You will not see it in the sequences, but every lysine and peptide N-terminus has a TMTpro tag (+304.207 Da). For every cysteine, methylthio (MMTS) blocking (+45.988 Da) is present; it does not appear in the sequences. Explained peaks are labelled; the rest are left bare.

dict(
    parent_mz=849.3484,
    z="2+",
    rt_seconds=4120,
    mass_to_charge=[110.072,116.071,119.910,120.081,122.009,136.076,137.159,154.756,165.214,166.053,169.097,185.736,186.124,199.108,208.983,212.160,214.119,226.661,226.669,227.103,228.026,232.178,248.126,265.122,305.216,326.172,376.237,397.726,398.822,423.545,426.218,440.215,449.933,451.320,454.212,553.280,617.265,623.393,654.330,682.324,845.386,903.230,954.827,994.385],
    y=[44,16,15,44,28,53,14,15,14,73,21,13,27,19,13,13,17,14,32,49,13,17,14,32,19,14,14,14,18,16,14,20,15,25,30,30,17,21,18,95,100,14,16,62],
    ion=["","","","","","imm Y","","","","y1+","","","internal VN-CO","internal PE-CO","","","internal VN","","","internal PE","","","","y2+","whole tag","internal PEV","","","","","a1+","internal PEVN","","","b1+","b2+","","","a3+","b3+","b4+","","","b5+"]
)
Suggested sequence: CVEYCPEVNVM(+15.99) (very strong)
Mods: oxidation on M11; Chemical formula: C64[13C]7H113N13[15N]2O22S5; Calculated mass: 1696.6964 Da; Precursor mass error: -8.3 ppm; Cleavages seen: 7 of 10; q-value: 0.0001; Protein's organism: Homo sapiens; Observed mass: 1696.682 Da; Residues the ladder does not order: P6-N9

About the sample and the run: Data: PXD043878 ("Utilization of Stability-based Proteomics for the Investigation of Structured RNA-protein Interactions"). The sample comes from Homo sapiens. Proteolysis: trypsin. Acquired on Orbitrap Exploris 480 with HCD.